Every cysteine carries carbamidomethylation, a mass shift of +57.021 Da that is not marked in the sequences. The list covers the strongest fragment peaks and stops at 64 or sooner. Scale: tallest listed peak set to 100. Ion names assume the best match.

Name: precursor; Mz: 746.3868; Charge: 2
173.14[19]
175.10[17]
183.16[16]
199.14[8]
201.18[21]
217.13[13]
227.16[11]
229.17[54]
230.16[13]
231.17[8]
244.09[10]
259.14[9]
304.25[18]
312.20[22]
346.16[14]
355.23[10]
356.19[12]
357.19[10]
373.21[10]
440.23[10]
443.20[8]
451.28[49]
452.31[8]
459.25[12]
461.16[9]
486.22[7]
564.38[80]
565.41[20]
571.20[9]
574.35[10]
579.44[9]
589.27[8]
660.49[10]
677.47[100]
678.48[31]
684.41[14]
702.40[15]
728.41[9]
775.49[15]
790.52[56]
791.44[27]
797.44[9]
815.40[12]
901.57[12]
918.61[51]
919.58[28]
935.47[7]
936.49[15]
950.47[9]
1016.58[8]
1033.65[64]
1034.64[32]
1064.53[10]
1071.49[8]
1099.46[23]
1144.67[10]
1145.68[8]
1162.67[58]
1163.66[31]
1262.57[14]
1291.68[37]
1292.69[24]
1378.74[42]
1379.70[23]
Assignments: 175.10 y1, 304.25 y2, 451.28 y3, 564.38 y4, 677.47 y5, 790.52 y6, 918.61 y7, 1033.65 y8, 1162.67 y9, 1291.68 y10, 1378.74 y11, 201.18 b2, 459.25 b4, 574.35 b5, 702.40 b6, 815.40 b7, 660.49 y5-NH3, 901.57 y7-NH3, 1016.58 y8-NH3, 1144.67 y9-H2O, 183.16 b2-H2O, 312.20 b3-H2O, 684.41 b6-H2O, 797.44 b7-H2O, 173.14 a2, 452.31 y3 13C, 565.41 y4 13C, 678.48 y5 13C, 791.44 y6 13C, 919.58 y7 13C, 1034.64 y8 13C, 1163.66 y9 13C, 1292.69 y10 13C, 1379.70 y11 13C
Peptide call: LSEEDQIILFER
Chance of being right: 0.99
PTMs: none
Theoretical neutral mass: 1490.7617 Da
Precursor mass error: -1.8 ppm
Matched intensity: 73%
Stretches of unproven order: none

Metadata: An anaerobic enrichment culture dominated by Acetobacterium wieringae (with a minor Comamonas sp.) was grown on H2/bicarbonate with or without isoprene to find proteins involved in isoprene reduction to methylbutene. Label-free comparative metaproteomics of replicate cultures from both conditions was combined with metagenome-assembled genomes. Peptides were produced with trypsin as the protease. Run on Orbitrap Fusion Lumos, fragmented with HCD. Fragments were measured at unit resolution, so match them within 0.5 m/z.